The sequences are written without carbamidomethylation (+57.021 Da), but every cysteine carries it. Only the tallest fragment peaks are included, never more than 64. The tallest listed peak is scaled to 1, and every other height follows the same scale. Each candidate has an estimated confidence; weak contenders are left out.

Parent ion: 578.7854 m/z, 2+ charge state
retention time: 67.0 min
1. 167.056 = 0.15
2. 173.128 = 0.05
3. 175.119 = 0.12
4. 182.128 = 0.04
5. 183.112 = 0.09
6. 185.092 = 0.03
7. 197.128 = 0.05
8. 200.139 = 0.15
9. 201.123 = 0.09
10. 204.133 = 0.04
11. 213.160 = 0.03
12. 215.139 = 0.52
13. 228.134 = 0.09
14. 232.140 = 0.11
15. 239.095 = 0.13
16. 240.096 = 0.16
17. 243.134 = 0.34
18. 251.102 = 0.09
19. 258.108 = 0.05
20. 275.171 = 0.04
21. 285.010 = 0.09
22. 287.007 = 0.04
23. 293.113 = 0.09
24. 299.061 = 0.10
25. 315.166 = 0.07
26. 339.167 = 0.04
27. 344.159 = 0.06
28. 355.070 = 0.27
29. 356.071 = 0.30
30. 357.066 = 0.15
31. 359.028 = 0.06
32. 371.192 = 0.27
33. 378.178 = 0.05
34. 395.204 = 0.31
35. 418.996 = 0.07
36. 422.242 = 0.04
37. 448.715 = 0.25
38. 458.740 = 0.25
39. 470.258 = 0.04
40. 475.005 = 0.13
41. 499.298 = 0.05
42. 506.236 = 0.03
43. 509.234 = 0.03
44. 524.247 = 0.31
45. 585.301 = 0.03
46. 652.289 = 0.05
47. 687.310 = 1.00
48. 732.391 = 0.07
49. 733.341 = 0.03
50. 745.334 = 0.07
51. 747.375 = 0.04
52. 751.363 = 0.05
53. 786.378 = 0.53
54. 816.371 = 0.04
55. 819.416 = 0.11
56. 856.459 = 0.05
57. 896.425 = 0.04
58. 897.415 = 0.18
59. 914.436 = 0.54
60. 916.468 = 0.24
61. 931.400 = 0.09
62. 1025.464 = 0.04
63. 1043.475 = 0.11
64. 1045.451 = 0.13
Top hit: LEQVYEYGR
Conf.: very high, 99%
Mods: none
Formula: C52H77N13O17
Calculated monoisotopic mass: 1155.5560 Da
Error: +0.2 ppm
Intensity explained: 61%
Backbone bonds with an ion: 8 of 8
Protein: Heterodisulfide reductase subunit C (hdrC, O66717)
Protein's organism: Aquifex aeolicus
Measured neutral mass: 1155.556 Da
Cleavage: one end was not made by the enzyme
Order not shown by the fragments: none
Explained peaks:
175.119,y1
232.140,y2
395.204,y3
524.247,y4
687.310,y5
344.159,y5++
786.378,y6
914.436,y7
1043.475,y8
243.134,b2
371.192,b3
470.258,b4
378.178,y3-NH3
506.236,y4-H2O
896.425,y7-H2O
897.415,y7-NH3
448.715,y7-H2O++
1025.464,y8-H2O
745.334,b6-NH3
215.139,a2
200.139,int. QV-CO
228.134,int. QV
240.096,int. EQ-H2O
258.108,int. EQ
293.113,int. YE

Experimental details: The sample under study is from Aquifex aeolicus. Sample conditions: strain: VF5; material: cells; medium: SME mineral medium with thiosulfate under H2/CO2; time: late exponential phase; extract: total protein extract (5% SDS), S-Trap digestion. The digest was prepared with trypsin. Fragmentation by HCD; spectra measured on Q Exactive.